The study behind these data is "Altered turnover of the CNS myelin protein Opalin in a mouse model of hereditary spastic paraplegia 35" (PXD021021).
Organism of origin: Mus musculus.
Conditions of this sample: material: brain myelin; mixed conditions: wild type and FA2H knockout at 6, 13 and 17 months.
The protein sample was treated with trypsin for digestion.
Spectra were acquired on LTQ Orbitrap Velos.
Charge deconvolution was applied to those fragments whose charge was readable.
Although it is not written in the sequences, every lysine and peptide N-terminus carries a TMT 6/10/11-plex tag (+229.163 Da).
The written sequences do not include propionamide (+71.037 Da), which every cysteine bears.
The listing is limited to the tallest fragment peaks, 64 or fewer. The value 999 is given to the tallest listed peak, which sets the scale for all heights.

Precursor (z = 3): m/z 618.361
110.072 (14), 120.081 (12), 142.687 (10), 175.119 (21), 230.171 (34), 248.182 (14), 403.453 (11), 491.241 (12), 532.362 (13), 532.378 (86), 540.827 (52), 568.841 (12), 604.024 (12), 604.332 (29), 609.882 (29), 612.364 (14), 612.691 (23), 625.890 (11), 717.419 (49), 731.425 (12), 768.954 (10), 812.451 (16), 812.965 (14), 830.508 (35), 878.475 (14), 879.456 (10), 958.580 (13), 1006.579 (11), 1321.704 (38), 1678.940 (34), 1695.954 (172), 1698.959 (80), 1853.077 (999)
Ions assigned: 175.119 is y1 | 532.378 is y2 | 568.841 is y7^2+ | 768.954 is y10^2+ | 491.241 is b2 | 604.332 is b3 | 717.419 is b4 | 830.508 is b5 | 1321.704 is b9 | 1678.940 is b10 | 731.425 is y4-NH3 | 612.364 is precursor-H2O^3+ | 612.691 is precursor-NH3^3+ | 1853.077 is precursor | 120.081 is imm F | 230.171 is whole tag
Assignment: SCLLLQFTDKR
Confidence: 0.99
PTMs: only the fixed ones
Theoretical neutral mass: 1852.0646 Da
Matched intensity: 74%
Bonds covered: 7 of 10
Measured neutral mass: 1852.061 Da
Order not fixed by the main ion series: Q6-D9